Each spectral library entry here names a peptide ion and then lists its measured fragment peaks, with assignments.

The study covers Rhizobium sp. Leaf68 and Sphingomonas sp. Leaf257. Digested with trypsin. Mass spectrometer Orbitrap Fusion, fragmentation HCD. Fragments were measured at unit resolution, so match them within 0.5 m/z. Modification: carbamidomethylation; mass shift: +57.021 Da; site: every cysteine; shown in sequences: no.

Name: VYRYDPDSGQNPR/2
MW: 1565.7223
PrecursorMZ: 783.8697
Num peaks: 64
136.1 83 immonium Y
175.1 71 y1
235.1 62 a2
255.2 132 y2-NH3
272.2 118 y2
303.2 50
369.1 50
402.2 80 b3-NH3
418.3 63
419.2 99 b3
517.8 46
581.2 47
582.3 53 b4
591.1 75
594.0 43
595.9 43
599.4 52
600.4 61
605.3 52
608.8 45
609.9 44
611.9 42
614.0 46
622.4 50
625.3 74
626.4 72
627.3 44
630.4 46
633.0 94
634.0 47
638.6 54
640.4 43 y6-H2O
641.4 53 y6-NH3
642.3 52
644.0 40
646.4 58
648.0 57
651.4 47
652.9 66
658.4 632 y6
659.4 235 y6 M+1
660.3 45
663.4 57
678.1 45
679.1 42
680.1 53
681.1 44
682.2 54
685.8 40
697.4 999 b5
698.4 448 b5 M+1
699.4 62
709.2 40
734.6 45
766.6 124
767.6 41
774.7 76
775.6 193 precursor-NH3^2
870.4 856 y8
871.4 442 y8 M+1
872.4 78
909.5 303 b7
910.5 171 b7 M+1
985.5 41 y9
Confidence in the match: firm, 99%

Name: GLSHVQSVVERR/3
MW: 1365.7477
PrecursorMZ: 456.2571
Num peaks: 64
110.2 50 immonium H
115.2 33
129.2 55
136.2 130
143.1 603 a2
166.2 168 y2^2
171.0 124 b2
175.1 221 y1
185.2 149
197.1 53
199.2 33
207.1 77
208.1 67
209.2 75
213.2 41
225.2 280
235.2 35
237.1 63
280.3 36
306.1 47
324.2 96
331.2 102 y2
364.7 37
367.2 52
370.7 661 y9^3
373.4 98 y6^2
384.0 57
393.7 150
399.6 404 y10^3
400.3 40
419.8 57
425.5 42
428.5 199 y7-H2O^2 or y7-NH3^2
429.3 36
437.3 384 y7^2
438.5 60
443.2 54 y3-NH3
444.6 102
450.3 89 precursor-H2O^3
452.2 47
477.5 40
486.9 999 y8^2
505.9 70
521.0 36
541.4 36 y4-H2O
542.3 88 y4-NH3
546.6 67
555.4 445 y9^2
559.3 51 y4
561.6 42
570.4 45
577.6 37
581.4 36
589.7 101 y10-H2O^2
590.4 113
598.8 751 y10^2
599.4 302
687.4 33
717.5 34
728.4 70
745.4 40 y6
816.5 44
856.5 69
955.6 56
Confidence in the match: firm, 99%

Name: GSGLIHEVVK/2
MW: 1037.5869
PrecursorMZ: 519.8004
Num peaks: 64
117.1 104 a2
129.2 355 y1-H2O
130.1 263
136.1 110
143.1 194
145.1 124 b2
147.1 403 y1
149.0 271
159.1 102
171.1 96
175.1 158
184.1 236 b3-H2O
198.1 372
199.1 106
216.1 109
221.1 123
246.2 162 y2
258.1 106
269.2 120
270.1 103
281.0 639
282.0 175
287.2 458 a4
298.9 675
300.0 293
306.3 96 y5^2
315.2 282 b4
341.1 101
345.1 264
362.7 133 y6^2
366.2 147
380.2 102
383.3 191
400.3 95
415.0 239
416.1 167
419.3 118 y7^2
441.8 109
447.7 296
448.3 200
452.3 210
453.3 100
465.3 171
474.3 260 y4
479.2 113
491.3 271 y9^2
499.4 110
502.3 193
510.9 339 precursor-H2O^2
565.2 144 b6
566.2 94
578.3 113
611.4 803 y5
612.3 134 y5 M+1
622.4 362
623.4 256
649.5 122
694.4 108 b7
723.4 440
724.4 999 y6
725.4 136 y6 M+1
793.4 217 b8
892.6 155 b9
894.5 155 y8
Confidence in the match: firm, 99%